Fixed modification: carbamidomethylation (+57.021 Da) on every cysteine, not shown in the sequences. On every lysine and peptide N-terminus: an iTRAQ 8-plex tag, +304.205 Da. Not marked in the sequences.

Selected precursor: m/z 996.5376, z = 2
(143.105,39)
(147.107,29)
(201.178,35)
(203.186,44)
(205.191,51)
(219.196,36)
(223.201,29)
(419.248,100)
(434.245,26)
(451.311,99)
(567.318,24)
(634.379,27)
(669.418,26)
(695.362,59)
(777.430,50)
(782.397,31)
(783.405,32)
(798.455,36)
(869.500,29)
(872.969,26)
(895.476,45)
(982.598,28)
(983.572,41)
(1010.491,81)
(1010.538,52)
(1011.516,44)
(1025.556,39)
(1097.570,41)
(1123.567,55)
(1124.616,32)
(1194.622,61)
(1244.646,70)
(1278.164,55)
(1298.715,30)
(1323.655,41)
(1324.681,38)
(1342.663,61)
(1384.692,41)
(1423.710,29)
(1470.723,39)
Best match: NFESLDLAEFAK, 0.99
Modifications: only the fixed ones | Share of listed intensity explained: 42% | Bond coverage: 10 of 11 | Protein match: FUN14 domain-containing protein 2 (FUNDC2, A0ABI7VTB5) | Protein positions: 56-67 | Species: Felis catus | Observed mass: 1991.061 Da | Stretches of unproven order: F2-E3
Fragment annotation: 419.248 [b1], 451.311 [y1], 1010.491 [b6], 1194.622 [b8], 695.362 [b3], 1123.567 [b7], 895.476 [b5], 1323.655 [b9], 1470.723 [b10], 798.455 [y4], 782.397 [b4], 869.500 [y5], 982.598 [y6], 669.418 [y3]

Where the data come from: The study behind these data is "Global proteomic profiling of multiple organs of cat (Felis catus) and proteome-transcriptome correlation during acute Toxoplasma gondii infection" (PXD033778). Sample: Felis catus. Sample details: time: 7 days post-infection. Protease for the digest: trypsin. The peptides were measured on TripleTOF 5600.